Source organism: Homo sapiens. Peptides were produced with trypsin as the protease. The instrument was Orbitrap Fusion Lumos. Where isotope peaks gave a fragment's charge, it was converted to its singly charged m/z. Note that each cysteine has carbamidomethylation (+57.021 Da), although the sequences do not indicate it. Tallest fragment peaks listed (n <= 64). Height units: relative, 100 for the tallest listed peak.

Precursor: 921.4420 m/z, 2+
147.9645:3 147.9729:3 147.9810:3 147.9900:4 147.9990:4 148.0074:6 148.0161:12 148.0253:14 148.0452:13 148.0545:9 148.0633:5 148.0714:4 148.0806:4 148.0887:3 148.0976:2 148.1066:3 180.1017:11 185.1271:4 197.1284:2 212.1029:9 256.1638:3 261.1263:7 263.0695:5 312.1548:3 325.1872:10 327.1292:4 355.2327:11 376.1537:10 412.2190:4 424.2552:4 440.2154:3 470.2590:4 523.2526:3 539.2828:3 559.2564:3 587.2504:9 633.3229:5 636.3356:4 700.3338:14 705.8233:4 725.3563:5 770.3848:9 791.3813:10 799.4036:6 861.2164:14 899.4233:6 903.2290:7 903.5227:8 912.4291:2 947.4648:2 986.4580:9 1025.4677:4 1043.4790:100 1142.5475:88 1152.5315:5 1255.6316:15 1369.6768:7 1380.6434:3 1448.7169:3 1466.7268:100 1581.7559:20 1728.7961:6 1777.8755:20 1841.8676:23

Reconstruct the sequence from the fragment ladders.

Precursor m/z 921.4420, charge 2+, neutral mass 1840.869 Da.

y series, reading in from the C-terminus, initial value water plus a proton (19.018):
y1 185.1271: +166.1093 = R(+10.01)
y2 256.1638: +71.0367 = A
y3 355.2327: +99.0689 = V
y4 470.2590: +115.0263 = D
y5 633.3229: +163.0639 = Y
y6 770.3848: +137.0619 = H
y7 899.4233: +129.0385 = E
y8 986.4580: +87.0347 = S
y9 1043.4790: +57.0210 = G
y10 1142.5475: +99.0685 = V
y11 1255.6316: +113.0841 = L/I
y12 1369.6768: +114.0452 = N
y13 1466.7268: +97.0500 = P
y14 1581.7559: +115.0291 = D
y15 1728.7961: +147.0402 = M(+15.99)
Step from the last y ion to MH+: 113.08 = L/I

b series, N-terminal end first, starting from the mass of a proton (1.007):
b2 261.1263: +260.1190 = tentatively L/I + M(+15.99), or P + Y, order unknown
b3 376.1537: +115.0274 = D
b5 587.2504: +211.0967 = tentatively N + P, order unknown
b6 700.3338: +113.0834 = L/I
b7 799.4036: +99.0698 = V

Calculated mass 1840.865 Da; matched peptide IM(ox)DPNIVGSEHYDVAR(+10). The ladders do not distinguish L from I.

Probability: 0.99
Identified fragments: 185.1271: y1 | 256.1638: y2 | 355.2327: y3 | 470.2590: y4 | 633.3229: y5 | 770.3848: y6 | 899.4233: y7 | 986.4580: y8 | 1043.4790: y9 | 1142.5475: y10 | 1255.6316: y11 | 1369.6768: y12 | 1466.7268: y13 | 1581.7559: y14 | 791.3813: y14^2+ | 1728.7961: y15 | 261.1263: b2 | 376.1537: b3 | 587.2504: b5 | 700.3338: b6 | 799.4036: b7 | 1025.4677: y9-H2O | 1448.7169: y13-H2O | 725.3563: y13-NH3^2+ | 197.1284: b2-CH4SO | 312.1548: b3-CH4SO | 523.2526: b5-CH4SO | 636.3356: b6-CH4SO | 559.2564: a5 | 912.4291: precursor-H2O^2+ | 1841.8676: precursor | 212.1029: internal PN | 263.0695: internal M(ox)D | 325.1872: internal PNI | 327.1292: internal DPN | 424.2552: internal PNIV | 440.2154: internal DPNI